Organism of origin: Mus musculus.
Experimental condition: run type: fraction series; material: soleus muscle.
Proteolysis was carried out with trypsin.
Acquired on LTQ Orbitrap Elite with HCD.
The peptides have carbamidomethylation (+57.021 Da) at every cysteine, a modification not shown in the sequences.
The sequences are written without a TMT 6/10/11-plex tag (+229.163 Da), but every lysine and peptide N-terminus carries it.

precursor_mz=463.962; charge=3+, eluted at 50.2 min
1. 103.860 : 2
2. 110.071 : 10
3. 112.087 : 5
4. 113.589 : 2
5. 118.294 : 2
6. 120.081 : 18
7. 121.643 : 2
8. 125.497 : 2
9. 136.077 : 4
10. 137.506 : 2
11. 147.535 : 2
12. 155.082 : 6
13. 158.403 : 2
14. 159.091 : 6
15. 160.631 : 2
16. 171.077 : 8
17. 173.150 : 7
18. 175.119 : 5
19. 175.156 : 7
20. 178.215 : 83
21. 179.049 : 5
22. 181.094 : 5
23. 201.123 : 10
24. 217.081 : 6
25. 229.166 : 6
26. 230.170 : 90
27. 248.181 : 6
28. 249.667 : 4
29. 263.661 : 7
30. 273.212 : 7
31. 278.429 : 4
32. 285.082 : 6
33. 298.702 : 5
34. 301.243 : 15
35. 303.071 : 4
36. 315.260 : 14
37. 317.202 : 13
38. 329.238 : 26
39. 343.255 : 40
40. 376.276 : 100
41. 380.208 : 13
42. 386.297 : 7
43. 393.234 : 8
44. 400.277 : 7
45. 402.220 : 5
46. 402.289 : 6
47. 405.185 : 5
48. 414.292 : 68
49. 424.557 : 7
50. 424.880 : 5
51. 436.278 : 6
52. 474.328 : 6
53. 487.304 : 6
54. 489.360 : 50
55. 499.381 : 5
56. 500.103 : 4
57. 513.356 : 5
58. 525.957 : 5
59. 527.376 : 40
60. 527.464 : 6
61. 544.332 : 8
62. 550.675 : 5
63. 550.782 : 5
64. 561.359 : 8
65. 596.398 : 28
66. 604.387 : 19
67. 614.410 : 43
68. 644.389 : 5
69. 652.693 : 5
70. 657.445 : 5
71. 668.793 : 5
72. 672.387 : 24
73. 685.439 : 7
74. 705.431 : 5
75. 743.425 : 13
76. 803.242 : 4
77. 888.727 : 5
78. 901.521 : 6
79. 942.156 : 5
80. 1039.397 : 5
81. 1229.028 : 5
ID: IALSATDLK
Assignment confidence: near certain
Molecular formula: C57[13C]8H114N12[15N]2O18 | Matched intensity: 52% | Bond coverage: 8 of 8 | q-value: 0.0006 | Protein: Myomesin-1 (Myom1, Q62234) | Organism: Mus musculus | Observed mass: 1388.864 Da | Order taken from the database: none
Fragment annotation: y1 at 376.276; y2 at 489.360; y3 at 604.387; y4 at 705.431; b1 at 343.255; b2 at 414.292; b3 at 527.376; b4 at 614.410; b5 at 685.439; b7 at 901.521; b4-H2O at 596.398; a1 at 315.260; a2 at 386.297; a3 at 499.381; LS internal at 201.123; TD internal at 217.081; cleaved tag at 230.170